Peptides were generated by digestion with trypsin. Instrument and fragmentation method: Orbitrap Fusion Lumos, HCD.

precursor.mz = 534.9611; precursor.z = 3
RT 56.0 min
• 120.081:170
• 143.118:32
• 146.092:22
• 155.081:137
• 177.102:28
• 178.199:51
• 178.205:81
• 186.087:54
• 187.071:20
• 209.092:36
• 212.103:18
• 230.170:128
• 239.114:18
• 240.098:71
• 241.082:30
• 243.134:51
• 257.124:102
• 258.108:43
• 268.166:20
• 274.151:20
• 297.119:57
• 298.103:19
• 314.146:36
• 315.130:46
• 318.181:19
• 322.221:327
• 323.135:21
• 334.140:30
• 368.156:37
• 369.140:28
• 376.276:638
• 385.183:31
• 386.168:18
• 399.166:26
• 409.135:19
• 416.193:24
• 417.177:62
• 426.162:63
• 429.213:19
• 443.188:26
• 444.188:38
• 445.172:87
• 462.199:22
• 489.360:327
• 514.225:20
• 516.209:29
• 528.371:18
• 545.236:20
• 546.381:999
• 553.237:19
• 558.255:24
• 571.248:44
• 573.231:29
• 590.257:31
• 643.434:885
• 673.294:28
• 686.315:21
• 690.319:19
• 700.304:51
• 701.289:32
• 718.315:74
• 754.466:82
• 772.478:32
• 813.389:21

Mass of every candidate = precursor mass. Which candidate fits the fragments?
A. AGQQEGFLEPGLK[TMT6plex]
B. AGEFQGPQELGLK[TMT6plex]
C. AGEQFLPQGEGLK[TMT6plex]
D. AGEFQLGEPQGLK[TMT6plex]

The peptide is AGQQEGFLEPGLK[TMT6plex] (A).

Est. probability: 99%
Fragment annotation: 120.081 (immonium F), 155.081 (int(PG)), 186.087 (int(GQ)), 187.071 (int(EG)), 230.170 (tag ion), 239.114 (b3-H2O), 240.098 (b3-NH3), 243.134 (int(LE)), 257.124 (b3), 258.108 (int(QE)), 268.166 (int(PGL)), 297.119 (int(QEG-H2O)), 314.146 (int(GQQ)), 315.130 (int(QEG)), 318.181 (int(GFL)), 322.221 (y4^2), 334.140 (int(EGF)), 368.156 (b4-NH3), 376.276 (y1), 385.183 (b4), 386.168 (int(QQE)), 443.188 (int(GQQE)), 462.199 (int(QEGF)), 489.360 (y2), 514.225 (b5), 528.371 (y3-H2O), 546.381 (y3), 553.237 (b6-H2O), 571.248 (b6), 643.434 (y4), 690.319 (a7), 700.304 (b7-H2O), 701.289 (b7-NH3), 718.315 (b7), 754.466 (y5-H2O), 772.478 (y5), 813.389 (b8-H2O)